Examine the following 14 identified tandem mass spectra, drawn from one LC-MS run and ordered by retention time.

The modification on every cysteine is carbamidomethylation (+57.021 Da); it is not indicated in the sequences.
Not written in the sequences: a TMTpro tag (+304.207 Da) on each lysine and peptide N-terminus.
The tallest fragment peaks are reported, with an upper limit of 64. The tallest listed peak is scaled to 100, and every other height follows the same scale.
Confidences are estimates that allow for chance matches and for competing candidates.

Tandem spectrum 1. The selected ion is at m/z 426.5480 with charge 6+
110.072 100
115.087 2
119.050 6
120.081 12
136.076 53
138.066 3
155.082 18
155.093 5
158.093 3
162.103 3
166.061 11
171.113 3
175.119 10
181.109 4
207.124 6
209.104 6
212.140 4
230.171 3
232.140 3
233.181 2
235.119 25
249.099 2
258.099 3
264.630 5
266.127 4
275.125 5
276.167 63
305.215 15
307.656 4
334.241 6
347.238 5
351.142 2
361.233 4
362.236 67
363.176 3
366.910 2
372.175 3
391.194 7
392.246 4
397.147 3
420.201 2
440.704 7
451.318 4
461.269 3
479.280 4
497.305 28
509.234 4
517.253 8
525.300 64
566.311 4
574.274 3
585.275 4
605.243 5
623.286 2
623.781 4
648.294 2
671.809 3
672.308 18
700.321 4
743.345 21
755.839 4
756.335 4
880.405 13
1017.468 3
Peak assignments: 175.119 -> y1 +R | 276.167 -> y2 +T | 391.194 -> y3 +D | 264.630 -> y4++ +H | 585.275 -> y5 +G | 672.308 -> y6 +S | 743.345 -> y7 +A | 372.175 -> y7++ | 880.405 -> y8 +H | 440.704 -> y8++ | 1017.468 -> y9 +H | 509.234 -> y9++ | 623.286 -> y11++ +PM | 671.809 -> y12++ +P | 700.321 -> y13++ +G | 362.236 -> b1 +G | 525.300 -> b2 +Y | 158.093 -> y1-NH3 | 755.839 -> y14-NH3++ | 334.241 -> a1 | 497.305 -> a2 | 155.082 -> int(GP) | 171.113 -> int(LG) | 181.109 -> int(HA-CO) | 207.124 -> int(PH-CO) | 209.104 -> int(HA) | 235.119 -> int(PH) | 266.127 -> int(HQ) | 275.125 -> int(HH) | 363.176 -> int(PHQ) | 397.147 -> int(SGHD) | 420.201 -> int(PHQG) | 517.253 -> int(PPHQG) | 110.072 -> immonium H | 136.076 -> immonium Y | 305.215 -> intact tag | 756.335 -> y14-NH3++ 13C
Candidate: GYLGPPHQGPPMHHASGHDTR picked at isotope +1
Probability: 98%
Next best: nothing close

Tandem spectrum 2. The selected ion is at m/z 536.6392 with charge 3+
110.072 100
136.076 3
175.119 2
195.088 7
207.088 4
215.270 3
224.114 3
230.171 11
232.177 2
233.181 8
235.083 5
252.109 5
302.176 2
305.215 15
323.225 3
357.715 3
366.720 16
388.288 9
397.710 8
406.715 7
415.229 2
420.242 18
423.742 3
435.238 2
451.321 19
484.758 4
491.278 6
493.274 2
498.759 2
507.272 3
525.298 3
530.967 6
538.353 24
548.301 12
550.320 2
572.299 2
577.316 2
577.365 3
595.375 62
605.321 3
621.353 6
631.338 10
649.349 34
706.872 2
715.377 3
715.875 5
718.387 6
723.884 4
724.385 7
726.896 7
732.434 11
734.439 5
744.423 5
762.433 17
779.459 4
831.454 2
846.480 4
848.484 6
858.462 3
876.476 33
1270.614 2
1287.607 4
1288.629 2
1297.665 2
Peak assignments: 451.321 -> y1 +K | 538.353 -> y2 +S | 595.375 -> y3 +G | 732.434 -> y4 +H | 366.720 -> y4++ | 846.480 -> y5 +N | 423.742 -> y5++ | 420.242 -> b1 +D | 491.278 -> b2 +A | 548.301 -> b3 +G | 649.349 -> b4 +T | 762.433 -> b5 +L | 876.476 -> b6 +N | 507.272 -> b7++ +H | 577.365 -> y3-H2O | 357.715 -> y4-H2O++ | 415.229 -> y5-NH3++ | 631.338 -> b4-H2O | 744.423 -> b5-H2O | 858.462 -> b6-H2O | 498.759 -> b7-NH3++ | 621.353 -> a4 | 734.439 -> a5 | 848.484 -> a6 | 530.967 -> prec-NH3+++ | 195.088 -> int(HG) | 224.114 -> int(NH-CO) | 252.109 -> int(NH) | 110.072 -> immonium H | 305.215 -> intact tag
Candidate: DAGTLNHGSK
Probability: 99%
Next best: nothing close

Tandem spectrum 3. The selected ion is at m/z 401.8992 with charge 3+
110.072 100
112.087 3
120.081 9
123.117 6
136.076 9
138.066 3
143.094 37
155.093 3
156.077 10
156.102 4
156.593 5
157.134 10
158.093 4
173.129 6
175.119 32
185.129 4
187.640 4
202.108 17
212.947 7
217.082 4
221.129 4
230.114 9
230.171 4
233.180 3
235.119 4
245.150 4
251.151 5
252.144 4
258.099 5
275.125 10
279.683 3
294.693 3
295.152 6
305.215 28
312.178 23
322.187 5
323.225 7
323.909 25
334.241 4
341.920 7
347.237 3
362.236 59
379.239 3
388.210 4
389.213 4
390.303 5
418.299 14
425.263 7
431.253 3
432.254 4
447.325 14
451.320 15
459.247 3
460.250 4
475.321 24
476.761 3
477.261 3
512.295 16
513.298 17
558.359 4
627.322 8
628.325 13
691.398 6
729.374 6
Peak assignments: 175.119 -> y1 +R | 312.178 -> y2 +H | 156.593 -> y2++ | 425.263 -> y3 +I | 512.295 -> y4 +S | 627.322 -> y5 +D | 362.236 -> b1 +G | 475.321 -> b2 +L | 691.398 -> b4 +TD | 158.093 -> y1-NH3 | 295.152 -> y2-NH3 | 558.359 -> b3-H2O | 334.241 -> a1 | 447.325 -> a2 | 217.082 -> int(TD) | 251.151 -> int(IH) | 110.072 -> immonium H | 112.087 -> immonium R-NH3 | 305.215 -> intact tag | 513.298 -> y4 13C | 628.325 -> y5 13C
Candidate: GLTDSIHR picked at isotope +1
Probability: 99%
Next best: nothing close

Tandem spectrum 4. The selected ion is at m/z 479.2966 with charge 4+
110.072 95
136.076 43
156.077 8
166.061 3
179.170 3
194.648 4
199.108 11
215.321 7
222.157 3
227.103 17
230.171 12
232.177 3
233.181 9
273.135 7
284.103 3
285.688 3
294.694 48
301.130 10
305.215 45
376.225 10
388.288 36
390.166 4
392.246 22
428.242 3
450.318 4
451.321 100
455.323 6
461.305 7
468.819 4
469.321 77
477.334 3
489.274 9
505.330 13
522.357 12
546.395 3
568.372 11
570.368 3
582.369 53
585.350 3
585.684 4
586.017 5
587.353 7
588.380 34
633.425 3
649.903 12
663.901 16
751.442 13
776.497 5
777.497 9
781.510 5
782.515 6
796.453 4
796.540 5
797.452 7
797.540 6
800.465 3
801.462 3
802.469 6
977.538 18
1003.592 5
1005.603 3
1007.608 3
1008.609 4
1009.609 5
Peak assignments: 451.321 -> y1 +K | 588.380 -> y2 +H | 294.694 -> y2++ | 751.442 -> y3 +Y | 376.225 -> y3++ | 977.538 -> y5 +PE | 489.274 -> y5++ | 392.246 -> b1 +S | 505.330 -> b2 +L | 469.321 -> b3++ +K | 582.369 -> b5++ +PE | 663.901 -> b6++ +Y | 570.368 -> y2-H2O | 477.334 -> a2 | 199.108 -> int(PE-CO) | 227.103 -> int(PE) | 273.135 -> int(YH-CO) | 301.130 -> int(YH) | 390.166 -> int(PEY) | 546.395 -> int(LK) | 110.072 -> immonium H | 136.076 -> immonium Y | 305.215 -> intact tag
Candidate: SLKPEYHK
Probability: 99%
Next best: nothing close

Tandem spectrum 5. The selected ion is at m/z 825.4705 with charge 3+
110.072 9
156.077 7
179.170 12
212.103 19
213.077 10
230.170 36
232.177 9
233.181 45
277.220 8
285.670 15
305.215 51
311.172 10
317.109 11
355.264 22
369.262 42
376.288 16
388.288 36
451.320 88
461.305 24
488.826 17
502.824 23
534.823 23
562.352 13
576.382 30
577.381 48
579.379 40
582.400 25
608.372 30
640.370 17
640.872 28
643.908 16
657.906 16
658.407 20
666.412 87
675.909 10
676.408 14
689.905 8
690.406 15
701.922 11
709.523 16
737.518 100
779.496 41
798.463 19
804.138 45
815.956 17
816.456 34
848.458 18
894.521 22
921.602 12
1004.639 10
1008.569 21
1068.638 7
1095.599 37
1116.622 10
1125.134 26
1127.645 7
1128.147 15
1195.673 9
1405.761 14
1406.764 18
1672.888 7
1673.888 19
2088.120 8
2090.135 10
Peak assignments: 451.320 -> y1 +K | 579.379 -> y2 +Q | 666.412 -> y3 +S | 779.496 -> y4 +L | 894.521 -> y5 +D | 1008.569 -> y6 +N | 1095.599 -> y7 +S | 1405.761 -> y10 +PNV | 737.518 -> b1 +K | 369.262 -> b1++ | 921.602 -> b3 +PS | 461.305 -> b3++ | 1068.638 -> b4 +M[Oxidation] | 534.823 -> b4++ | 640.370 -> b6++ +PN | 689.905 -> b7++ +V | 562.352 -> y2-NH3 | 1672.888 -> y13-CH4SO | 1004.639 -> b4-CH4SO | 709.523 -> a1 | 212.103 -> int(PN) | 311.172 -> int(PNV) | 317.109 -> int(SND) | 305.215 -> intact tag | 640.872 -> b6++ 13C | 690.406 -> b7++ 13C | 1406.764 -> y10 13C | 1673.888 -> y13-CH4SO 13C
Candidate: KPSM[Oxidation]PNVSNDLSQK picked at isotope +1
Probability: 99%
Next best: nothing close

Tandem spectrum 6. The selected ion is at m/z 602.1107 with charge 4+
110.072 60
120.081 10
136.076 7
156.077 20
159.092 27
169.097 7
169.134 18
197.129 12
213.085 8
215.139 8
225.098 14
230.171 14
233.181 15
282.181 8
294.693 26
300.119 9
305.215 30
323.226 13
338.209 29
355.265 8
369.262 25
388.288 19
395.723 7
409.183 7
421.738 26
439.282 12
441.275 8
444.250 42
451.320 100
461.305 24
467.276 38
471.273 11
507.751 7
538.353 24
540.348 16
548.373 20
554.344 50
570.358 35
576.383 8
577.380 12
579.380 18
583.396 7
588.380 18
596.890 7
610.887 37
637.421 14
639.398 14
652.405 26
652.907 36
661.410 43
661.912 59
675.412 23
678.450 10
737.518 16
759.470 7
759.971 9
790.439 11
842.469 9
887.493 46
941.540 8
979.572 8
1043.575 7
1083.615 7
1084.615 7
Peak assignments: 451.320 -> y1 +K | 588.380 -> y2 +H | 294.693 -> y2++ | 675.412 -> y3 +S | 338.209 -> y3++ | 790.439 -> y4 +D | 395.723 -> y4++ | 887.493 -> y5 +P | 444.250 -> y5++ | 1083.615 -> y7 +PV | 737.518 -> b1 +K | 369.262 -> b1++ | 461.305 -> b3++ +PS | 554.344 -> b4++ +W | 610.887 -> b5++ +L | 661.410 -> b6++ +T | 759.470 -> b8++ +PV | 652.405 -> b6-H2O++ | 169.134 -> int(PV-CO) | 197.129 -> int(PV) | 215.139 -> int(LT) | 225.098 -> int(SH) | 300.119 -> int(PDS) | 110.072 -> immonium H | 159.092 -> immonium W | 305.215 -> intact tag | 652.907 -> b6-H2O++ 13C | 661.912 -> b6++ 13C | 759.971 -> b8++ 13C | 1084.615 -> y7 13C
Candidate: KPSWLTPVPDSHK picked at isotope +1
Probability: 99%
Next best: nothing close

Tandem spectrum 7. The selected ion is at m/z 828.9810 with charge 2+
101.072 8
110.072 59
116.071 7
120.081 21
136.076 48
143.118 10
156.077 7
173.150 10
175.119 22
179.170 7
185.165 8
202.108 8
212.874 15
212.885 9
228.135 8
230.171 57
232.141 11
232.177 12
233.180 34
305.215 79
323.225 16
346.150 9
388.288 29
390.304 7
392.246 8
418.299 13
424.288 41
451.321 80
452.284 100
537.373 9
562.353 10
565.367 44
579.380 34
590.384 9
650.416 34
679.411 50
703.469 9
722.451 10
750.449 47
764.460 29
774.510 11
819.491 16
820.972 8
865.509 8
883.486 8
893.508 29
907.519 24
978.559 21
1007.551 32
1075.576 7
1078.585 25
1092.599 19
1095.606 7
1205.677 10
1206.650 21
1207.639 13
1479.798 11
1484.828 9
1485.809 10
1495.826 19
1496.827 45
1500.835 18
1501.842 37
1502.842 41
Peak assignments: 451.321 -> y1 +K | 579.380 -> y2 +Q | 650.416 -> y3 +A | 764.460 -> y4 +N | 907.519 -> y5 +E[Methyl] | 978.559 -> y6 +A | 1092.599 -> y7 +N | 1205.677 -> y8 +L | 452.284 -> b1 +F | 565.367 -> b2 +L | 679.411 -> b3 +N | 750.449 -> b4 +A | 893.508 -> b5 +E[Methyl] | 1007.551 -> b6 +N | 1078.585 -> b7 +A | 1206.650 -> b8 +Q | 562.353 -> y2-NH3 | 1075.576 -> y7-NH3 | 424.288 -> a1 | 537.373 -> a2 | 722.451 -> a4 | 865.509 -> a5 | 228.135 -> int(LN) | 101.072 -> immonium Q | 120.081 -> immonium F | 305.215 -> intact tag
Candidate: FLNAE[Methyl]NAQK
Probability: 90%
Next best: nothing close

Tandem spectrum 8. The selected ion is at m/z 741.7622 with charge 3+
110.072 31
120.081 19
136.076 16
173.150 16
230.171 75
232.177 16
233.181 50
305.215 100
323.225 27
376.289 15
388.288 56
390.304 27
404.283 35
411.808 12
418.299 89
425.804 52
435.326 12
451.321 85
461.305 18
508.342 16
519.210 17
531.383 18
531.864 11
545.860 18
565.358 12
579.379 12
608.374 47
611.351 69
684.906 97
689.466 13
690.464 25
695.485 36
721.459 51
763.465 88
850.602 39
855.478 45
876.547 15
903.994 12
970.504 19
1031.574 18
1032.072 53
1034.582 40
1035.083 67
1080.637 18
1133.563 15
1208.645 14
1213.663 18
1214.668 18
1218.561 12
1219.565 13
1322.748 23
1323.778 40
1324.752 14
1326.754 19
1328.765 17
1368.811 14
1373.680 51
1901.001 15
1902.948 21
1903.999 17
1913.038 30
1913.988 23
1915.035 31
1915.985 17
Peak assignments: 451.321 -> y1 +K | 611.351 -> y2 +C | 855.478 -> y4 +IM | 970.504 -> y5 +D | 1133.563 -> y6 +Y | 1373.680 -> y8 +PE[Methyl] | 418.299 -> b1 +L | 850.602 -> b2 +K | 425.804 -> b2++ | 545.860 -> b4++ +PE[Methyl] | 1368.811 -> b6 +YD | 684.906 -> b6++ | 390.304 -> a1 | 519.210 -> int(PE[Methyl]YD) | 136.076 -> immonium Y | 305.215 -> intact tag
Candidate: LKPE[Methyl]YDIMCK
Probability: 90%
Next best: nothing close

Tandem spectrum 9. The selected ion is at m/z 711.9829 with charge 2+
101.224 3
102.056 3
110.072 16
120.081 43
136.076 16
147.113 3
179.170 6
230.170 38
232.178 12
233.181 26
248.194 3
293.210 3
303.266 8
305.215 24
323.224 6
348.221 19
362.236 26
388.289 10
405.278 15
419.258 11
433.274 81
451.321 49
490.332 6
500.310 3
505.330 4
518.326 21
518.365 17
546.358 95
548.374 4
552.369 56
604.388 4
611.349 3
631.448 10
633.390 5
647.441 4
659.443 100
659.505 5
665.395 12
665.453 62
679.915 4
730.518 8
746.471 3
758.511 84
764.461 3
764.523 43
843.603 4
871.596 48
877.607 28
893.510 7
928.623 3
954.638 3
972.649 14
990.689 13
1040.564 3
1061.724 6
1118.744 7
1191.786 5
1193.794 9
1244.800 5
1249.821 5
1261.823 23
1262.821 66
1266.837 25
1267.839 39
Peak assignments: 451.321 -> y1 +K | 552.369 -> y2 +T | 665.453 -> y3 +L | 764.523 -> y4 +V | 877.607 -> y5 +I | 990.689 -> y6 +I | 1061.724 -> y7 +A | 362.236 -> b1 +G | 433.274 -> b2 +A | 546.358 -> b3 +I | 659.443 -> b4 +I | 758.511 -> b5 +V | 871.596 -> b6 +L | 972.649 -> b7 +T | 647.441 -> y3-H2O | 954.638 -> b7-H2O | 405.278 -> a2 | 518.365 -> a3 | 631.448 -> a4 | 730.518 -> a5 | 843.603 -> a6 | 305.215 -> intact tag
Candidate: GAIIVLTK
Probability: 99%
Next best: nothing close

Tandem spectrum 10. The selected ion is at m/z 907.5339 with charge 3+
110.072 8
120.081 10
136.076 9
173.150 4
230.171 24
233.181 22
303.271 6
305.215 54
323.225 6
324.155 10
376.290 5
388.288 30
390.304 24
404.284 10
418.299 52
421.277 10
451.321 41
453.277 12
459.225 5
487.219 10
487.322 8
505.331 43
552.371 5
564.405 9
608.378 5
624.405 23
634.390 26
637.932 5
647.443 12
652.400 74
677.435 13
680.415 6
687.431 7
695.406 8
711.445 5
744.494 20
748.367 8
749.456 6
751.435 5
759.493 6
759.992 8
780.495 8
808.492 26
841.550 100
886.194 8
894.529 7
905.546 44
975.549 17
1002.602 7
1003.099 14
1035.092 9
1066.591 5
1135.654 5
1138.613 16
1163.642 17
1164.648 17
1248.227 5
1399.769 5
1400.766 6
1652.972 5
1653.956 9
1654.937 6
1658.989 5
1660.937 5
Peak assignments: 451.321 -> y1 +K | 564.405 -> y2 +I | 711.445 -> y3 +M[Oxidation] | 808.492 -> y4 +P | 905.546 -> y5 +P | 453.277 -> y5++ | 418.299 -> b1 +I | 505.331 -> b2 +S | 652.400 -> b3 +F | 749.456 -> b4 +P | 975.549 -> b6 +PE | 1138.613 -> b7 +Y | 647.443 -> y3-CH4SO | 744.494 -> y4-CH4SO | 841.550 -> y5-CH4SO | 421.277 -> y5-CH4SO++ | 487.322 -> b2-H2O | 634.390 -> b3-H2O | 390.304 -> a1 | 624.405 -> a3 | 324.155 -> int(PPE) | 487.219 -> int(PPEY) | 677.435 -> int(PFK) | 1066.591 -> int(PEYPFK) | 120.081 -> immonium F | 136.076 -> immonium Y | 305.215 -> intact tag
Candidate: ISFPPEYPFKPPM[Oxidation]IK picked at isotope +1
Probability: 99%
Next best: nothing close

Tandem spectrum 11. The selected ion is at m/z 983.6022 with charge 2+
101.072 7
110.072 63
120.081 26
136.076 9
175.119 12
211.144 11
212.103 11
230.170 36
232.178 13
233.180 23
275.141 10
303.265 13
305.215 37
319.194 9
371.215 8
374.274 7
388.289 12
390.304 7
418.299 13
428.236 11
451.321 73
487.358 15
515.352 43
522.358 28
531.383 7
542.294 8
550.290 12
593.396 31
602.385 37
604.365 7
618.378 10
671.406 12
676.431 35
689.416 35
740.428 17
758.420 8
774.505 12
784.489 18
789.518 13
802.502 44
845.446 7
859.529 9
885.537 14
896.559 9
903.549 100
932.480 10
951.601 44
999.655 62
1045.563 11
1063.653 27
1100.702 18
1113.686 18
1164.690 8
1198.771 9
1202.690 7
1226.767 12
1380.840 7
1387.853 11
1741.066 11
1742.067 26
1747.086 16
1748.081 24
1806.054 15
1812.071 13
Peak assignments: 451.321 -> y1 +K | 522.358 -> y2 +A | 593.396 -> y3 +A | 740.428 -> y4 +M[Oxidation] | 1063.653 -> y7 +PLI | 1164.690 -> y8 +T | 515.352 -> b2 +PL | 602.385 -> b3 +S | 689.416 -> b4 +S | 802.502 -> b5 +L | 903.549 -> b6 +T | 1113.686 -> b8 +PL | 1226.767 -> b9 +I | 676.431 -> y4-CH4SO | 789.518 -> y5-CH4SO | 999.655 -> y7-CH4SO | 1100.702 -> y8-CH4SO | 1387.853 -> y11-CH4SO | 671.406 -> b4-H2O | 784.489 -> b5-H2O | 885.537 -> b6-H2O | 1380.840 -> b11-CH4SO | 374.274 -> a1 | 487.358 -> a2 | 774.505 -> a5 | 1198.771 -> a9 | 951.601 -> prec-CH4SO++ | 211.144 -> int(PL) | 305.215 -> intact tag
Candidate: PLSSLTPLIM[Oxidation]AAK
Probability: 99%
Next best: nothing close

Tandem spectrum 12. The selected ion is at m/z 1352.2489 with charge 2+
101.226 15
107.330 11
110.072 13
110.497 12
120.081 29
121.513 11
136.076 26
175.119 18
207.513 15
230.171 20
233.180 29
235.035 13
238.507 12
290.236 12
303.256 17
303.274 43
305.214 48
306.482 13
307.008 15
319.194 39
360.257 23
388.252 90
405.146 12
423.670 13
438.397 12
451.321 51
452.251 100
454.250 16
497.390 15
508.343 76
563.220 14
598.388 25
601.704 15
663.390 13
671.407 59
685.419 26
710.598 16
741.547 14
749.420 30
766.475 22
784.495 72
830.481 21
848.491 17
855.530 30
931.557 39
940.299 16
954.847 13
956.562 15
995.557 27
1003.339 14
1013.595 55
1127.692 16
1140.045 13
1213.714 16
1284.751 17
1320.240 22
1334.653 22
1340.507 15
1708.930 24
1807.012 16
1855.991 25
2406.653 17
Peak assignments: 451.321 -> y1 +K | 508.343 -> y2 +G | 671.407 -> y3 +Y | 784.495 -> y4 +L | 855.530 -> y5 +A | 1013.595 -> y7 +GT | 1213.714 -> y9 +SL | 1284.751 -> y10 +A | 452.251 -> b1 +M[Oxidation] | 749.420 -> b4 +PLS | 848.491 -> b5 +V | 995.557 -> b6 +F | 766.475 -> y4-H2O | 598.388 -> b3-CH4SO | 685.419 -> b4-CH4SO | 830.481 -> b5-H2O | 931.557 -> b6-CH4SO | 120.081 -> immonium F | 136.076 -> immonium Y | 305.214 -> intact tag
Candidate: M[Oxidation]PLSVFPYYASLGTALYGK picked at isotope +1
Probability: 99%
Next best: nothing close

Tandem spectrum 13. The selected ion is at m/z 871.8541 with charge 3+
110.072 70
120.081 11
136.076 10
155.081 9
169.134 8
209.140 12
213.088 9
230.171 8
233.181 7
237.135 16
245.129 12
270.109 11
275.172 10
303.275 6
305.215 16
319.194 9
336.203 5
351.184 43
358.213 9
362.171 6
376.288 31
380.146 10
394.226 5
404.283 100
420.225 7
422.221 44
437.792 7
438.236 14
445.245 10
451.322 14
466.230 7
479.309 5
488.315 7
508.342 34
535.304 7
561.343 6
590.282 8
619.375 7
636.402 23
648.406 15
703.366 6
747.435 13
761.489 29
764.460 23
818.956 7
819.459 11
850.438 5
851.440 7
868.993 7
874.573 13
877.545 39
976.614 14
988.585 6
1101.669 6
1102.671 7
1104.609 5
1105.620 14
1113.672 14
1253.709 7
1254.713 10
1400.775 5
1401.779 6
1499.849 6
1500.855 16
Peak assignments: 451.322 -> y1 +K | 508.342 -> y2 +G | 636.402 -> y3 +Q | 764.460 -> y4 +Q | 877.545 -> y5 +I | 976.614 -> y6 +V | 1113.672 -> y7 +H | 819.459 -> y11++ | 404.283 -> b1 +V | 648.406 -> b3 +PF | 761.489 -> b4 +I | 874.573 -> b5 +L | 1253.709 -> b8 +TYD | 1400.775 -> b9 +F | 1499.849 -> b10 +V | 818.956 -> b11++ +H | 619.375 -> y3-NH3 | 747.435 -> y4-NH3 | 376.288 -> a1 | 209.140 -> int(VH-CO) | 237.135 -> int(VH) | 245.129 -> int(PF) | 336.203 -> int(VHV) | 358.213 -> int(PFI) | 362.171 -> int(DFV) | 380.146 -> int(TYD) | 110.072 -> immonium H | 120.081 -> immonium F | 136.076 -> immonium Y | 305.215 -> intact tag | 1254.713 -> b8 13C | 1401.779 -> b9 13C | 1500.855 -> b10 13C
Candidate: VPFILTYDFVHVIQQGK picked at isotope +1
Probability: 90%
Next best: nothing close

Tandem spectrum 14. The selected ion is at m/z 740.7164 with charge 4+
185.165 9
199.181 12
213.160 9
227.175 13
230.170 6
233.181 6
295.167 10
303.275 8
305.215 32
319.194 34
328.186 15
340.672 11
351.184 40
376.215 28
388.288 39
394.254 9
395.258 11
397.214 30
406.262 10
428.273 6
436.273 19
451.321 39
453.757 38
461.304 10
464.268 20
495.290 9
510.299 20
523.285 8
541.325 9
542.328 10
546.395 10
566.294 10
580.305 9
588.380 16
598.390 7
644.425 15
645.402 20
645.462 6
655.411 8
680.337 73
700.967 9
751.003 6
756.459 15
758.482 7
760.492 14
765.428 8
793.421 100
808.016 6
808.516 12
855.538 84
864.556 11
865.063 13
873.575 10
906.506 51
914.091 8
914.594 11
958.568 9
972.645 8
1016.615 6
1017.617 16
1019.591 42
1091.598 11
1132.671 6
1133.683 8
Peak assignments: 451.321 -> y1 +K | 588.380 -> y2 +H | 645.402 -> y3 +G | 758.482 -> y4 +L | 855.538 -> y5 +P | 428.273 -> y5++ | 644.425 -> y6++ +K | 700.967 -> y7++ +L | 808.016 -> y9++ +DV | 864.556 -> y10++ +L | 914.091 -> y11++ +V | 406.262 -> b1 +T | 566.294 -> b2 +C | 680.337 -> b3 +N | 793.421 -> b4 +L | 906.506 -> b5 +I | 1019.591 -> b6 +L | 1132.671 -> b7 +I | 765.428 -> a4 | 185.165 -> int(IV-CO) | 199.181 -> int(LI-CO) | 213.160 -> int(IV) | 227.175 -> int(LI) | 328.186 -> int(VLD) | 546.395 -> int(LK) | 645.462 -> int(VLK) | 760.492 -> int(DVLK) | 305.215 -> intact tag | 808.516 -> y9++ 13C | 865.063 -> y10++ 13C | 914.594 -> y11++ 13C | 1133.683 -> b7 13C
Candidate: TCNLILIVLDVLKPLGHK picked at isotope +1
Probability: 99%
Next best: nothing close

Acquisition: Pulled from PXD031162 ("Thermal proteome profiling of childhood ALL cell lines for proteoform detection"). Sample source (organism): Homo sapiens. Thermal proteome profiling of 20 childhood B cell precursor acute lymphoblastic leukemia cell lines was used to detect functional proteoform groups from peptide melting curves and to link proteoform thermal stability to drug sensitivity. Each TMTpro 16-plex set combines eight heating temperatures (41–63 °C) of two cell lines and was deeply fractionated by HiRIEF before LC-MS/MS. Protease: trypsin. Note that the data were acquired on Q Exactive HF with HCD fragmentation.